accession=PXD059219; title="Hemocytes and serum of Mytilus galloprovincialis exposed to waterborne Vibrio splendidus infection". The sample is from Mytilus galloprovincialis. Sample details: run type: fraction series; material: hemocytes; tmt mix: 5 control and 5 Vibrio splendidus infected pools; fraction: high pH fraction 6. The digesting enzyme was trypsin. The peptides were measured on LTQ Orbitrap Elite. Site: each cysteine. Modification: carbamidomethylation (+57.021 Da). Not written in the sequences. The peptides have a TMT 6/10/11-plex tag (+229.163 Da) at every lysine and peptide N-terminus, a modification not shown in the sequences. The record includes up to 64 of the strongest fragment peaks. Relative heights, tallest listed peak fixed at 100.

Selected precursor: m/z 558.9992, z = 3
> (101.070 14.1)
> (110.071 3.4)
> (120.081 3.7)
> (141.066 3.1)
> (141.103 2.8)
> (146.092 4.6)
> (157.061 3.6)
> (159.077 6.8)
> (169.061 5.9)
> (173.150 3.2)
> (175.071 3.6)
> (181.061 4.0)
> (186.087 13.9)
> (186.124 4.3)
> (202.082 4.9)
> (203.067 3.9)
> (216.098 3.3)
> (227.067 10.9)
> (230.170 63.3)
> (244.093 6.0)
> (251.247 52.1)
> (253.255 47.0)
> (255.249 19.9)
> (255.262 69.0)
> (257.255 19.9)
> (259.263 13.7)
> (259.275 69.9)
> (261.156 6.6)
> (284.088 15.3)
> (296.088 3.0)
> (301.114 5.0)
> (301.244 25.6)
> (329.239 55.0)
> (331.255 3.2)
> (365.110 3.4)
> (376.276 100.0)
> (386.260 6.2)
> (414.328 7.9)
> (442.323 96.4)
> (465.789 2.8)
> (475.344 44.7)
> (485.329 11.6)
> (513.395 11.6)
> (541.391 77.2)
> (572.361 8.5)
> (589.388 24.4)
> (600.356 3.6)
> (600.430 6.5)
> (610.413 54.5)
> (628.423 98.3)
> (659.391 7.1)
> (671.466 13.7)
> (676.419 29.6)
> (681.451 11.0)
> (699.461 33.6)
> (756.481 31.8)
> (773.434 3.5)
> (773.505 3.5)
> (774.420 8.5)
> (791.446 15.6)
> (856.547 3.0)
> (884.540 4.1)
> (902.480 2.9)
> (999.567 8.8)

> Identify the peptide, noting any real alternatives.
VLVSAGQDSNVK (confident, 99%)

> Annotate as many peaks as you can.
101.070 -> imm(Q), 141.066 -> SA-18 internal, 159.077 -> SA internal, 175.071 -> DS-28 internal, 186.087 -> GQ internal, 202.082 -> SN internal, 203.067 -> DS internal, 216.098 -> SAG internal, 230.170 -> tag ion, 244.093 -> QD internal, 301.114 -> GQD internal, 301.244 -> a1, 329.239 -> b1, 376.276 -> y1, 414.328 -> a2, 442.323 -> b2, 475.344 -> y2, 513.395 -> a3, 541.391 -> b3, 572.361 -> y3-17, 589.388 -> y3, 600.430 -> a4, 610.413 -> b4-18, 628.423 -> b4, 659.391 -> y4-17, 671.466 -> a5, 676.419 -> y4, 681.451 -> b5-18, 699.461 -> b5, 756.481 -> b6, 773.434 -> y5-18, 774.420 -> y5-17, 791.446 -> y5, 856.547 -> a7, 884.540 -> b7, 902.480 -> y6-17, 999.567 -> b8

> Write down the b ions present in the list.
b1, b2, b3, b4, b5, b6, b7 and b8.

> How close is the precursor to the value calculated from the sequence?
The calculated m/z equals 558.9979; accordingly, the error equals +2.4 ppm.

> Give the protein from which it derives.
Actin-interacting protein 1 (MGAL_10B076930, A0A8B6HDB4), residues 583 to 594.